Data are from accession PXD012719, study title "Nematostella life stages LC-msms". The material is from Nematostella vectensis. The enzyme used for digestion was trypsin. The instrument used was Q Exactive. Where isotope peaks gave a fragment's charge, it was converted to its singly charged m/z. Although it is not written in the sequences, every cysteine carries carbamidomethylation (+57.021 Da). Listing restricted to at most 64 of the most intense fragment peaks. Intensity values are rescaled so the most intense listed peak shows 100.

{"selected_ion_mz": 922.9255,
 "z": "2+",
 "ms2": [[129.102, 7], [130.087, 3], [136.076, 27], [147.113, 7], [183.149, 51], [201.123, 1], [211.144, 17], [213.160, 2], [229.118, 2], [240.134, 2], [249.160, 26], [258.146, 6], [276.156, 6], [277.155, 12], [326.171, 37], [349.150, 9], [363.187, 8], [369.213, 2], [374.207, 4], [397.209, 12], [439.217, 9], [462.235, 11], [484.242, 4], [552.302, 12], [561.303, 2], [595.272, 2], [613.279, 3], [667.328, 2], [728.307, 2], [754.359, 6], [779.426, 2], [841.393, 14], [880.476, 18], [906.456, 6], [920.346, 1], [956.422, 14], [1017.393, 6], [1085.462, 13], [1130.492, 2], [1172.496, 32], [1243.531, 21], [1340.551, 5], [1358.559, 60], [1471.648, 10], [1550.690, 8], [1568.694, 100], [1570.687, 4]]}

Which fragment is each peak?
147.113: y1+, 276.156: y2+, 439.217: y3+, 552.302: y4+, 667.328: y5+, 754.359: y6+, 841.393: y7+, 956.422: y8+, 1085.462: y9+, 1172.496: y10+, 1243.531: y11+, 1358.559: y12+, 1471.648: y13+, 1568.694: y14+, 277.155: b2+, 374.207: b3+, 129.102: y1-H2O+, 130.087: y1-NH3+, 258.146: y2-H2O+, 1340.551: y12-H2O+, 1550.690: y14-H2O+, 249.160: a2+, 183.149: internal LP-CO, 201.123: internal ID-CO, 211.144: internal LP, 229.118: internal ID, 326.171: internal PID, 397.209: internal PIDA, 484.242: internal PIDAS, 613.279: internal PIDASE, 136.076: Imm-Y

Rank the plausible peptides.
YLPIDASEDSSDLYEK [99%]

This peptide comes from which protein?
Uncharacterized protein (NEMVEDRAFT_v1g167354, A7S7E1), residues 144 to 159.

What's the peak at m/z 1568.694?
At m/z 1568.694: y14+, corresponding to the last 14 residues (PIDASEDSSDLYEK), charge 1+.